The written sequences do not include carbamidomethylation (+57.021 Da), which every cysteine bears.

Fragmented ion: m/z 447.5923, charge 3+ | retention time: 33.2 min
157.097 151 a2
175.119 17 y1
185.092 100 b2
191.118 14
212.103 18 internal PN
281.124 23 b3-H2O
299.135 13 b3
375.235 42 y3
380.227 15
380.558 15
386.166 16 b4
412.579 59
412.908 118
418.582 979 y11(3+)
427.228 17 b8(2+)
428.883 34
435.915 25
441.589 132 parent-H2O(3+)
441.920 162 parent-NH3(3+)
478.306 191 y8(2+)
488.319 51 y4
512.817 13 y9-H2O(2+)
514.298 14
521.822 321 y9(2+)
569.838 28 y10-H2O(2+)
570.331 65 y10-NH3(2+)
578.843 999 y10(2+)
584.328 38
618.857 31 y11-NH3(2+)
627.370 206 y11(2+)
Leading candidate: SPNSPRTLLSLR
Assignment confidence: almost certain, 99%
Molecular formula: C57H101N19O18; Theoretical neutral mass: 1339.7572 Da; Precursor error: -1.6 ppm; Explained intensity: 92%; Bond coverage: 7 of 11

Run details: The sample: run type: standard. Dissociation method: HCD. These are synthetic peptides, not a digest.